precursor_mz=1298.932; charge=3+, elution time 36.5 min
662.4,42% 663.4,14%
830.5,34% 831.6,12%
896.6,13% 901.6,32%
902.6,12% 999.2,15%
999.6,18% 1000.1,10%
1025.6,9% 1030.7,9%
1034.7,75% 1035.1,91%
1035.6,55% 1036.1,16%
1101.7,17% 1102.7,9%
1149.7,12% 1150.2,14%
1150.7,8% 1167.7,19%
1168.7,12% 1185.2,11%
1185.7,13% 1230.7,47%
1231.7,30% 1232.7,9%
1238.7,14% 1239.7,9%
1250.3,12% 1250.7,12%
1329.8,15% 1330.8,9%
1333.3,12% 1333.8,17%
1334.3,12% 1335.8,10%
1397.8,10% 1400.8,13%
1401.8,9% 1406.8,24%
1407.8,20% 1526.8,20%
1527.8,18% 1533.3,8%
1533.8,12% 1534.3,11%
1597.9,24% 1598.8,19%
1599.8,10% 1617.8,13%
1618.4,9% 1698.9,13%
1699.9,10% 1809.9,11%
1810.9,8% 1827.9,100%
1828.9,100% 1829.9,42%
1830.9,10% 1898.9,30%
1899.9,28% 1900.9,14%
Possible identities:
  VAEEEAPAVEAEATEATEAPVEEAAAVEAEAPADAEKAE 90%
Mods: none
Formula: C163H256N40O70
Calculated mass: 3893.7702 Da
Matched intensity: 62%
Cleavages seen: 17 of 38
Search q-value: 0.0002
Observed mass: 3893.774 Da
Fragment ions:
662.4,y6
830.5,y8 +PA
901.6,y9 +A
1030.7,y10 +E
1101.7,y11 +A
1230.7,y12 +E
1329.8,y13 +V
1400.8,y14 +A
1034.7,y21²⁺
1149.7,y23²⁺ +TE
1185.2,y24²⁺ +A
1335.8,y27²⁺ +ATE
896.6,b9
1025.6,b10 +E
1397.8,b14
1526.8,b15 +E
1597.9,b16 +A
1698.9,b17 +T
1827.9,b18 +E
1898.9,b19 +A
1333.3,b27²⁺
1533.3,b31²⁺
1809.9,b18-H2O
663.4,y6+i
831.6,y8+i
902.6,y9+i
1102.7,y11+i
1231.7,y12+i
1330.8,y13+i
1401.8,y14+i
1527.8,b15+i
1598.8,b16+i
1699.9,b17+i
1810.9,b18-H2O+i
1828.9,b18+i
1899.9,b19+i

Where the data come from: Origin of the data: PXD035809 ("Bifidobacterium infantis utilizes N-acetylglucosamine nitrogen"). Species in the dataset: Bifidobacterium longum subsp. infantis and Bifidobacterium longum subsp. infantis ATCC 15697 = JCM 1222 = DSM 20088. The sample: strain: ATCC 15697 (UMA 272); material: cells; medium: modified MRS with L-cysteine 0.03% only; time: mid-exponential phase. Protein digestion was performed with trypsin. Mass spectrometer used: Orbitrap Fusion. Expect fragment mass errors of up to 0.5 m/z.